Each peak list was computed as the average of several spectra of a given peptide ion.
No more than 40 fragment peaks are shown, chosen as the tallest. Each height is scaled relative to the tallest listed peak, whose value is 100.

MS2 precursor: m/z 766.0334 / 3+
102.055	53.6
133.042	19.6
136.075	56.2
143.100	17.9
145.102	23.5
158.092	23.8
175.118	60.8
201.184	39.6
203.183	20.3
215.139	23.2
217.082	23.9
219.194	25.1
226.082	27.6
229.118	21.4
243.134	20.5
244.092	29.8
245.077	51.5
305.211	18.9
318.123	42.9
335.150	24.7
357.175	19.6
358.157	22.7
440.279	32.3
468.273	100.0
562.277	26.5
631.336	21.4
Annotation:
m/z 175.118: y1
m/z 335.150: y2
m/z 562.277: y4
m/z 468.273: b1
m/z 631.336: b2
m/z 158.092: y1-NH3
m/z 318.123: y2-NH3
m/z 440.279: a1
m/z 215.139: internal EI-CO
m/z 217.082: internal DE-CO
m/z 226.082: internal NE-H2O
m/z 229.118: internal ID
m/z 243.134: internal EI
m/z 244.092: internal NE
m/z 245.077: internal DE
m/z 357.175: internal IEN
m/z 358.157: internal IDE
m/z 102.055: imm E
m/z 133.042: imm C(cam)
m/z 136.075: imm Y
m/z 305.211: whole tag
First choice: (itraq8)-YYGGNEFIDEIENLC(cam)R [90%]
Molecular formula: C94[13C]7H150N25[15N]O33S; Calculated mass: 2295.0785 Da; Protein's organism: Arabidopsis thaliana; Residues the ladder does not order: G3-E12, N13-L14

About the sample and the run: Material from Arabidopsis thaliana was analysed. Precursor fragmentation: HCD.